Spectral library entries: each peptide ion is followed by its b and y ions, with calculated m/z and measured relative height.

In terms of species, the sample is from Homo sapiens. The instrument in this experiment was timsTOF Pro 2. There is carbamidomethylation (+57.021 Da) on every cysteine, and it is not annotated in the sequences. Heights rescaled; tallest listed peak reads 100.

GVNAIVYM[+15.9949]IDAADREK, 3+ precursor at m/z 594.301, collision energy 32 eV
271.140   42 "b3"
402.696   51 "y7++"
432.257   19 "y3"
455.261   42 "b5"
459.238   69 "y8++"
532.756   74 "y9++"
547.283   85 "y4"
554.330   61 "b6"
614.287   78 "y10++"
618.321   45 "y5"
663.822   78 "y11++"
689.358   68 "y6"
720.364   62 "y12++"
755.882   77 "y13++"
804.385   57 "y7"
812.904   7 "y14++"
917.469   67 "y8"
1064.504   31 "y9"
1163.577   43 "b11"
1227.567   100 "y10"
1326.636   28 "y11"

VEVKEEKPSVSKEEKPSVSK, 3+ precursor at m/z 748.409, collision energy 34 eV
328.187   81 "b3"
420.245   61 "y4"
517.298   91 "y5"
559.806   79 "y10++"
563.311   63 "b10++"
585.324   78 "b5"
645.393   48 "y6"
670.875   16 "b12++"
701.383   81 "y13++"
714.367   43 "b6"
774.436   8 "y7"
799.917   71 "b14++"
842.462   91 "b7"
894.473   69 "y16++"
958.520   74 "y17++"
1005.541   83 "b18++"
1008.055   100 "y18++"
1118.605   30 "y10"

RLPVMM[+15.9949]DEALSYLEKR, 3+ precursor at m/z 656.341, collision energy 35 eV
303.214   72 "y2"
432.257   49 "y3"
466.314   58 "b4"
490.282   100 "y8++"
545.341   61 "y4"
597.354   59 "b5"
685.835   71 "y11++"
795.436   34 "y6"
859.416   35 "b7"
908.520   33 "y7"
979.557   27 "y8"
988.459   44 "b8"
1059.496   29 "b9"
1223.627   46 "y10"

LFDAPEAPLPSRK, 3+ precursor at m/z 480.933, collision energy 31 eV
390.246   33 "y3"
447.224   56 "b4"
487.299   66 "y4"
497.788   100 "y9++"
544.277   69 "b5"
600.383   61 "y5"
697.436   71 "y6"
744.356   31 "b7"
768.473   45 "y7"
897.515   25 "y8"
994.568   43 "y9"

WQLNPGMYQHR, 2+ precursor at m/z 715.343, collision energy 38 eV
312.178   70 "y2"
315.145   98 "b2"
428.229   65 "b3"
440.236   53 "y3"
542.272   55 "b4"
603.300   78 "y4"
734.340   23 "y5"
791.362   61 "y6"
827.387   92 "b7"
888.414   100 "y7"
1002.457   47 "y8"
1115.542   59 "y9"
1118.509   69 "b9"
1243.600   58 "y10"

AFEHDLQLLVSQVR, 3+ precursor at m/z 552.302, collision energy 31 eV
357.166   24 "b6++"
402.246   30 "y3"
421.196   34 "b7++"
477.738   7 "b8++"
485.214   19 "b4"
489.278   27 "y4"
588.346   47 "y5"
600.241   27 "b5"
654.375   20 "y11++"
701.430   29 "y6"
713.325   36 "b6"
814.515   21 "y7"
841.384   100 "b7"
954.468   22 "b8"
1055.657   35 "y9"
1067.552   31 "b9"

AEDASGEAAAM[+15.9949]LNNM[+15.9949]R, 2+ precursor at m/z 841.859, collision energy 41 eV
316.114   82 "b3"
322.154   32 "y2"
436.197   30 "y3"
474.183   67 "b5"
531.205   54 "b6"
550.240   89 "y4"
660.247   100 "b7"
663.324   50 "y5"
731.284   9 "b8"
802.321   68 "b9"
810.360   75 "y6"
873.358   41 "b10"
881.397   75 "y7"
952.434   81 "y8"
1020.394   51 "b11"
1023.471   22 "y9"
1133.478   64 "b12"
1152.514   53 "y10"
1209.535   61 "y11"
1296.567   89 "y12"
1361.564   30 "b14"

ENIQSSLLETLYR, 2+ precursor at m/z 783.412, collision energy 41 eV
244.093   48 "b2"
338.182   66 "y2"
357.177   69 "b3"
451.266   46 "y3"
485.235   79 "b4"
552.314   38 "y4"
572.267   50 "b5"
659.299   60 "b6"
681.357   79 "y5"
772.384   52 "b7"
794.441   86 "y6"
885.468   38 "b8"
907.525   88 "y7"
994.557   47 "y8"
1081.589   100 "y9"
1209.647   66 "y10"
1322.731   38 "y11"